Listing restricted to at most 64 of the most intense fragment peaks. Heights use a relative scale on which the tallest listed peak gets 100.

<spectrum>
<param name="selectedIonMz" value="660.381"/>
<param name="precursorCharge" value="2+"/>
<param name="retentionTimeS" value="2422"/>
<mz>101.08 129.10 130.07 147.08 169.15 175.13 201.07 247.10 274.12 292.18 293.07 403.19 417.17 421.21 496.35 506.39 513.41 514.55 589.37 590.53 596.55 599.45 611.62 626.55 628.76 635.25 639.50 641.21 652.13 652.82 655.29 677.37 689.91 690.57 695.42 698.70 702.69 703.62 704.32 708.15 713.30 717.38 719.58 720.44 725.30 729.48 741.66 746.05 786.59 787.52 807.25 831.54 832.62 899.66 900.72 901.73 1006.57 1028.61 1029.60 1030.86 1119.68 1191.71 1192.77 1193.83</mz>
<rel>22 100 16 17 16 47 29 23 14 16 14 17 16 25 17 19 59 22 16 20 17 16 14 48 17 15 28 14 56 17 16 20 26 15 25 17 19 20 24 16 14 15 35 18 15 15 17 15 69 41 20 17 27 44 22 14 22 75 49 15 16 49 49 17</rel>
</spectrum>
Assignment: KYELC(cam)LPLKR, 0.99
Backbone bonds with an ion: 7 of 9 | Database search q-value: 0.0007 | Species: Toxoplasma gondii | Residues the ladder does not order: P7-K9
Peak annotations: 101.08 [a1]; 175.13 [y1]; 274.12 [b2-H2O]; 292.18 [b2]; 403.19 [b3-H2O]; 421.21 [b3]; 496.35 [y4-NH3]; 506.39 [a4]; 513.41 [y4]; 514.55 [y4 isotope]; 596.55 [y9++]; 626.55 [y5]; 677.37 [b5-NH3]; 786.59 [y6]; 787.52 [y6 isotope]; 899.66 [y7]; 900.72 [y7 isotope]; 1028.61 [y8]; 1029.60 [y8 isotope]; 1191.71 [y9]

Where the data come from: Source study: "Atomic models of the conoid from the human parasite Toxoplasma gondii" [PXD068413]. Sample organism: Toxoplasma gondii. The proteins underwent trypsin digestion. Spectrometer: Orbitrap Eclipse. Fragment m/z values are accurate only to about 0.5.